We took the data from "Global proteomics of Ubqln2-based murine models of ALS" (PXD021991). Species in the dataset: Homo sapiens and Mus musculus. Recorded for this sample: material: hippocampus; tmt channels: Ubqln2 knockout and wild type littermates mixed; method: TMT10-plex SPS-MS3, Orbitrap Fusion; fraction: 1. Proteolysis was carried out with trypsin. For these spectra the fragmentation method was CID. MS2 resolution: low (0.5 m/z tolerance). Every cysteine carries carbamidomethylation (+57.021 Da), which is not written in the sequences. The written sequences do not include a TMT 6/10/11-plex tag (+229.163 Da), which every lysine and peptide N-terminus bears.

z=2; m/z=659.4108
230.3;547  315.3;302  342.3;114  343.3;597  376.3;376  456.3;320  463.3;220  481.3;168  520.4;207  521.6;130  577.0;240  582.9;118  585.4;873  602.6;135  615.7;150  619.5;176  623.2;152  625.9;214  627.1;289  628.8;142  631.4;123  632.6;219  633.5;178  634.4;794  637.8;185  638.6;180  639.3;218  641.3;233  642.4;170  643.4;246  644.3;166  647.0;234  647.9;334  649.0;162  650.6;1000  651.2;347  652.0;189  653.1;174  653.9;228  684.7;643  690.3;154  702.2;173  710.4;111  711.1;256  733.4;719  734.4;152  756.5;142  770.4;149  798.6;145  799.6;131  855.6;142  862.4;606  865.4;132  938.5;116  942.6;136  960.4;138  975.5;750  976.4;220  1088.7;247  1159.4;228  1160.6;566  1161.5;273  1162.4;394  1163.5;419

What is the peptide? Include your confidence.
* LLEVNGSK: 99%

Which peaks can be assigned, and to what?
{"315.3": "a_1", "343.3": "b_1", "376.3": "y_1", "456.3": "b_2", "463.3": "y_2", "520.4": "y_3", "585.4": "b_3", "634.4": "y_4", "650.6": "prec-H2O²⁺", "651.2": "prec-NH3²⁺", "733.4": "y_5", "734.4": "y_5 iso1", "798.6": "b_5", "855.6": "b_6", "862.4": "y_6", "942.6": "b_7", "975.5": "y_7", "976.4": "y_7 iso1"}

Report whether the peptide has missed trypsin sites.
Missed cleavages: none.

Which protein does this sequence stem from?
Phosphatidylinositol-3,5-bisphosphate 3-phosphatase MTMR6 (Mtmr6, Q8VE11, Mus musculus), residues 284 to 291.